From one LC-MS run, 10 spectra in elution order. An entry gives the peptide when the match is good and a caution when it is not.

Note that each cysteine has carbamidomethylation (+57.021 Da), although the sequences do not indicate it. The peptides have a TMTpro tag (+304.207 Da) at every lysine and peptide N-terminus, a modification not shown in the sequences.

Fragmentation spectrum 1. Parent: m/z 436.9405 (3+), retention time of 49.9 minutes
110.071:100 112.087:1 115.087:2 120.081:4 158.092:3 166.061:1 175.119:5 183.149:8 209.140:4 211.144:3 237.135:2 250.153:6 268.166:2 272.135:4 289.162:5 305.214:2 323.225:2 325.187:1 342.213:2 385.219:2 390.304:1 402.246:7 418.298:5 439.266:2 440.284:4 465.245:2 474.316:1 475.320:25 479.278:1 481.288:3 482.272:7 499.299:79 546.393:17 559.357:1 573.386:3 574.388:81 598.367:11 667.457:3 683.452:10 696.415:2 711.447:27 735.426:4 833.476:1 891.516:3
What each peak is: imm. H at 110.07, imm. R-NH3 at 112.09, y1-NH3 at 158.09, y1 at 175.12, internal-PL-CO at 183.15, internal-VH-CO at 209.14, internal-PL at 211.14, internal-VH at 237.14, y5²⁺ at 250.15, internal-PLG at 268.17, y3-NH3 at 272.14, y3 at 289.16, whole tag at 305.21, internal-PLGG at 325.19, y4-NH3 at 385.22, a1 at 390.30, y4 at 402.25, b1 at 418.30, b2 at 475.32, y5-NH3 at 482.27, y5 at 499.30, a3 at 546.39, b3 at 574.39, y6 at 598.37, a4 at 683.45, b4 at 711.45, y7 at 735.43, y9 at 891.52
Sequence: IGVHVPLGGR
Est. probability: 0.99
Bond coverage: 8 of 9
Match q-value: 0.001
Species: Rattus norvegicus
Neutral mass: 1307.800 Da

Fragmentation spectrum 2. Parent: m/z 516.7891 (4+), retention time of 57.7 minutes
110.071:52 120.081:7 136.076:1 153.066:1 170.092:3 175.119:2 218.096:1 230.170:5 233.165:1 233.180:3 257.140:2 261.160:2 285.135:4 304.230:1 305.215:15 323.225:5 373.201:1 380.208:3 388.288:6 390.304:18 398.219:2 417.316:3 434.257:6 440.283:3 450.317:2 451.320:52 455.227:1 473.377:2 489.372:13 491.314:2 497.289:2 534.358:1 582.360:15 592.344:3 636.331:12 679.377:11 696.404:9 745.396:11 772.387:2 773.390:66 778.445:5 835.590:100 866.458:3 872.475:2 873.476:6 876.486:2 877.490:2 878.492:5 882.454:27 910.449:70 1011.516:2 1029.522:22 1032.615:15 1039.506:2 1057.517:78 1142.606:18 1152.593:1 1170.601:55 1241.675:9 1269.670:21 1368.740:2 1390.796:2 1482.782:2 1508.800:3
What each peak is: imm. H at 110.07, imm. F at 120.08, internal-FL-CO at 233.17, internal-HF-CO at 257.14, internal-FL at 261.16, internal-HF at 285.14, whole tag at 305.22, internal-HFL at 398.22, b1 at 434.26, y1 at 451.32, internal-HFLV at 497.29, y2 at 582.36, b2 at 636.33, y3-NH3 at 679.38, y3 at 696.40, a3 at 745.40, b3 at 773.39, y4-NH3 at 778.45, a4 at 882.45, b4 at 910.45, a5 at 1029.52, b5-H2O at 1039.51, b5 at 1057.52, a6 at 1142.61, b6-H2O at 1152.59, b6 at 1170.60, a7 at 1241.68, b7 at 1269.67, b8 at 1368.74, b9 at 1482.78
Sequence: EW[+15.9949]HHFLVVNMK
Est. probability: 0.75
Neutral mass: 2063.127 Da

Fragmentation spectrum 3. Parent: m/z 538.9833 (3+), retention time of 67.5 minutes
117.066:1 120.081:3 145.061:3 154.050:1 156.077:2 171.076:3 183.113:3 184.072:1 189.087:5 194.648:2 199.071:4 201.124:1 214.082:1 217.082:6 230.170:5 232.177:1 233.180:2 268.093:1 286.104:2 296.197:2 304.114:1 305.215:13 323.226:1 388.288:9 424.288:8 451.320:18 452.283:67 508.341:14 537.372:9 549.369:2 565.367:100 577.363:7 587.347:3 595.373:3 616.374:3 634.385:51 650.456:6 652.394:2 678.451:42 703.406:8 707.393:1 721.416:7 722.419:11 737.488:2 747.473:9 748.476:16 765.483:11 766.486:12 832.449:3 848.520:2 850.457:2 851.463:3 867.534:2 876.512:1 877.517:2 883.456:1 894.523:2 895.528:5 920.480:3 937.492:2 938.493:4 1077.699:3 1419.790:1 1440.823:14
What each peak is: none made
Sequence: no peptide assigned
Neutral mass: 1613.928 Da

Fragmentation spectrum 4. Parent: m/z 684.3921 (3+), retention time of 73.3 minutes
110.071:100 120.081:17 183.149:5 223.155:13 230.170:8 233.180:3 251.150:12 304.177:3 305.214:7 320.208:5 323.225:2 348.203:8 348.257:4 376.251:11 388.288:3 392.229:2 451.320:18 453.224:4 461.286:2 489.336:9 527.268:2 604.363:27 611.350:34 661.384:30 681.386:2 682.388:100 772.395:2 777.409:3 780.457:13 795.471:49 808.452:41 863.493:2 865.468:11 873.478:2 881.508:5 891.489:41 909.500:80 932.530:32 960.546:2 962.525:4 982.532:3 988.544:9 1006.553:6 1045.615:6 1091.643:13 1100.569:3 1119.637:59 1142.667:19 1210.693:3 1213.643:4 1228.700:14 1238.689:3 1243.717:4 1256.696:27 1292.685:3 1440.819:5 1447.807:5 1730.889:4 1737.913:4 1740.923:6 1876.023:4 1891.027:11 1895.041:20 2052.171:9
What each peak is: imm. H at 110.07, imm. F at 120.08, internal-LH-CO at 223.16, internal-LH at 251.15, whole tag at 305.21, internal-PLH at 348.20, a1 at 348.26, b1 at 376.25, y1 at 451.32, internal-PLHI at 461.29, b2 at 489.34, b3 at 604.36, y2 at 611.35, b4 at 661.38, y3 at 682.39, a5 at 780.46, y4 at 795.47, b5 at 808.45, a6 at 881.51, b6-H2O at 891.49, b6 at 909.50, y5 at 932.53, b7-H2O at 988.54, b7 at 1006.55, y6 at 1045.62, a8 at 1091.64, b8 at 1119.64, y7 at 1142.67, a9 at 1228.70, b9-H2O at 1238.69, y8 at 1243.72, b9 at 1256.70, b11 at 1440.82, y10 at 1447.81
Sequence: ALN[+0.9840]GFTPLHIACK
Est. probability: 0.99
Bond coverage: 12 of 12
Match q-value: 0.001
Neutral mass: 2050.154 Da

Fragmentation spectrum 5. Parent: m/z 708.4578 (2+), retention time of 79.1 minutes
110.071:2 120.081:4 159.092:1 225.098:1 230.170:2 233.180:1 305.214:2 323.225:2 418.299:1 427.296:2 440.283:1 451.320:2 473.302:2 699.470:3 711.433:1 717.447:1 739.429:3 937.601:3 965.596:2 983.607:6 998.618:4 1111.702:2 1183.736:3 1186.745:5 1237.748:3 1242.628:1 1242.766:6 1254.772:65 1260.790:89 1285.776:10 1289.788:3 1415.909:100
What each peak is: whole tag at 305.21, b1 at 418.30, y1 at 451.32, a4 at 711.43, b4 at 739.43, a6 at 937.60, b6 at 965.60, y6 at 998.62, precursor at 1415.91
Sequence: IGIEIIK with a sodium ion in place of a proton (+21.982 Da) (unlocalised)
Est. probability: 0.35
Neutral mass: 1414.901 Da

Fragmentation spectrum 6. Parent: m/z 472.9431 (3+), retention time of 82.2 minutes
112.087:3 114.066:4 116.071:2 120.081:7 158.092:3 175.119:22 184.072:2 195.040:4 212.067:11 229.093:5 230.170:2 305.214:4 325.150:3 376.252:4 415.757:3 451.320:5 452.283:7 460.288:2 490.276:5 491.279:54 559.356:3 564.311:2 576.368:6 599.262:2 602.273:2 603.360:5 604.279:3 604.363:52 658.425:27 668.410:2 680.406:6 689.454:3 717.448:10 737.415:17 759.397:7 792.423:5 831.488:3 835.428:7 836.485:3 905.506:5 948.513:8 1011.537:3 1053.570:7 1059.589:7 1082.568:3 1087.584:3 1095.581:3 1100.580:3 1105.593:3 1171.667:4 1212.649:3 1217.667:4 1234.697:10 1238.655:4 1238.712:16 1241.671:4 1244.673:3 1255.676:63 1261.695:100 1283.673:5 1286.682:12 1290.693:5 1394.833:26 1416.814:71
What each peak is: imm. R-NH3 at 112.09, imm. F at 120.08, y1-NH3 at 158.09, y1 at 175.12, whole tag at 305.21, b1 at 452.28, y4 at 460.29, y5 at 559.36, y6 at 658.43, b4 at 759.40, y8-NH3 at 835.43, y9-NH3 at 948.51, b8 at 1171.67, precursor at 1416.81
Sequence: FLGDVVLTAR and a sodium ion in place of a proton (+21.982 Da), position not fixed by the fragments
Est. probability: 0.40
Neutral mass: 1415.807 Da

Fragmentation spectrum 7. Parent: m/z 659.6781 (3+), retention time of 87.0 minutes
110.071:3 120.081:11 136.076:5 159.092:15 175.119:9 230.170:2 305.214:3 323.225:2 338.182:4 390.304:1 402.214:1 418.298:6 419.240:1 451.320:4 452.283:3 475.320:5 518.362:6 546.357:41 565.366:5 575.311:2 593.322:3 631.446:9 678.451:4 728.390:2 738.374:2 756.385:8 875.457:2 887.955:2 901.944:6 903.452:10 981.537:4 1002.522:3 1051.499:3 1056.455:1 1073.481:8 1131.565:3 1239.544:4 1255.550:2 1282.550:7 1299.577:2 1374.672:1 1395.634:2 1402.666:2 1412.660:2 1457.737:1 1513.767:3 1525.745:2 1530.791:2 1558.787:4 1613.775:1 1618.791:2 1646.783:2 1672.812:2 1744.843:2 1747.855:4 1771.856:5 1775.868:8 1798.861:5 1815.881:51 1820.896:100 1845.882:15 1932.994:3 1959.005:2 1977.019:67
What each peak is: imm. F at 120.08, y1 at 175.12, whole tag at 305.21, y3-NH3 at 402.21, y3 at 419.24, b1 at 452.28, b2 at 565.37, b3 at 678.45, y10 at 1051.50, y12-NH3 at 1282.55, y12 at 1299.58, y13-NH3 at 1395.63, y13 at 1412.66, b11 at 1457.74, y14 at 1525.75, a12 at 1530.79, b12 at 1558.79, precursor at 1977.02
Sequence: FILPEGASQGMTPFR with a sodium ion in place of a proton (+21.982 Da); the site is not settled
Est. probability: 0.40
Neutral mass: 1976.012 Da

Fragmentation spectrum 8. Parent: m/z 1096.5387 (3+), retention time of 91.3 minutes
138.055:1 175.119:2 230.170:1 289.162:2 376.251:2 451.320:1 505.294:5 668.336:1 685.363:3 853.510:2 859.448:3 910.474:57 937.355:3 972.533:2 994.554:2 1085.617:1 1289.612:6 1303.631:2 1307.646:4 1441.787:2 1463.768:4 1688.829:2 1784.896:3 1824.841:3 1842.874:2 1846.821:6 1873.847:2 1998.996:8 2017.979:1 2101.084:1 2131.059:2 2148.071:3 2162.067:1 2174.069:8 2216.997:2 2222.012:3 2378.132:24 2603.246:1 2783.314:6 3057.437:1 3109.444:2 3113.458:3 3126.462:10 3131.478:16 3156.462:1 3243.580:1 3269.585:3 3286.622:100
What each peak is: y1 at 175.12, y3 at 289.16, b1 at 376.25, b2 at 505.29, y7-NH3 at 668.34, y7 at 685.36, b5 at 859.45, y9 at 910.47, b6 at 972.53, b7 at 1085.62, y12 at 1289.61, b10 at 1463.77, b13 at 1784.90, y17 at 1824.84, b15 at 1999.00, b16 at 2162.07, b18 at 2378.13, b20 at 2603.25, y25 at 2783.31
Sequence: AEPQELLQLDGYTVDYTDPQPGLEGGR + a sodium ion in place of a proton (+21.982 Da) (site open)
Est. probability: 0.90
Species: Rattus norvegicus
Neutral mass: 3286.594 Da

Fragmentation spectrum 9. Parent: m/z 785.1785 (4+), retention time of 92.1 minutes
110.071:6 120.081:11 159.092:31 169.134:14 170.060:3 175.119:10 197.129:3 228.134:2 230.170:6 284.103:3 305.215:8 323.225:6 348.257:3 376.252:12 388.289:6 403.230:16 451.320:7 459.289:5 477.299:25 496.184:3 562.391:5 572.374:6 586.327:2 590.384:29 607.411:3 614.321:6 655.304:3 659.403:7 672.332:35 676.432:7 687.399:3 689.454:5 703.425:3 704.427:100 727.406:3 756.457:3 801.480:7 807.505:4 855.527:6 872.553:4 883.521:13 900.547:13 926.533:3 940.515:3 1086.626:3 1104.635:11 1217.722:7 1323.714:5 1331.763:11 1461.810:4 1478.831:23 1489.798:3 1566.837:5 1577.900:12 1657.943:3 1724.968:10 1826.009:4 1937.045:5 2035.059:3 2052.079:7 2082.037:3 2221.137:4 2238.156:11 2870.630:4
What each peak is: imm. F at 120.08, imm. W at 159.09, internal-PV-CO at 169.13, y1 at 175.12, internal-PV at 197.13, internal-LN at 228.13, internal-WN[-17.0265] at 284.10, whole tag at 305.22, a1 at 348.26, b1 at 376.25, y3 at 403.23, b2-H2O at 459.29, b2 at 477.30, a3 at 562.39, b3-H2O at 572.37, b3 at 590.38, y6-NH3 at 655.30, y6 at 672.33, a4 at 676.43, b4-NH3 at 687.40, b4 at 704.43, b5 at 801.48, internal-FNLK at 807.51, a6 at 872.55, b6-NH3 at 883.52, b6 at 900.55, b7 at 1086.63, y7 at 1104.64, y8 at 1217.72, y9 at 1331.76, y10-NH3 at 1461.81, y10 at 1478.83, y11 at 1577.90, y12 at 1724.97, y13 at 1826.01, y14-H2O at 1937.05, y15-NH3 at 2035.06, y15 at 2052.08, y16-NH3 at 2221.14, y16 at 2238.16
Sequence: ATLNPVWN[-17.0265]ETFVFNLKPGDVER
Est. probability: 0.75
Neutral mass: 3136.685 Da

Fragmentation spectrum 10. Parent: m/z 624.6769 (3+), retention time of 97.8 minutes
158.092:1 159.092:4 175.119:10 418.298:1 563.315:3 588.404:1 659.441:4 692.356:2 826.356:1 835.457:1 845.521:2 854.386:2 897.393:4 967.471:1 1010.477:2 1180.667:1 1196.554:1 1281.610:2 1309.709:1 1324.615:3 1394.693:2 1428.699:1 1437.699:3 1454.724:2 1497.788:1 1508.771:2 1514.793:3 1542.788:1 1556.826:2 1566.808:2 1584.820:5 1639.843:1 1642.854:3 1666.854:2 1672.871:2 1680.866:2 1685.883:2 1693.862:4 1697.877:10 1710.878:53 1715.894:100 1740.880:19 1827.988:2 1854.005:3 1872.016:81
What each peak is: y1-NH3 at 158.09, imm. W at 159.09, y1 at 175.12, b1 at 418.30, y5 at 563.32, b3 at 588.40, b4 at 659.44, y6 at 692.36, y7-NH3 at 826.36, b5 at 845.52, y8-NH3 at 897.39, y9-NH3 at 1010.48, b8 at 1180.67, y10-NH3 at 1196.55, b9 at 1309.71, y12-NH3 at 1324.62, y13-NH3 at 1437.70, y13 at 1454.72, b11 at 1497.79, a12 at 1556.83, b12-H2O at 1566.81, b12 at 1584.82, precursor at 1872.02
Sequence: ILGAWLAEETSSLR, carrying a sodium ion in place of a proton (+21.982 Da) at an undetermined site
Est. probability: 0.90
Species: Rattus norvegicus
Neutral mass: 1871.009 Da

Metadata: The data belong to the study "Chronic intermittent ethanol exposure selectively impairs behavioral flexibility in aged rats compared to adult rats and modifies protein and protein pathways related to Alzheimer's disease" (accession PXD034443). Sample from Rattus norvegicus. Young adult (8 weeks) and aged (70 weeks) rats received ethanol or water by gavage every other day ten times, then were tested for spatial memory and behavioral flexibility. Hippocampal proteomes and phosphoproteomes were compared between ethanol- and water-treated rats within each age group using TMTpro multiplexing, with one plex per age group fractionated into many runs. Sample conditions: material: hippocampus; time: young adult (8 weeks old at start); tmt mix: ethanol gavage and water gavage rats; fraction: 14. The sample was digested using trypsin. MS used: Q Exactive HF.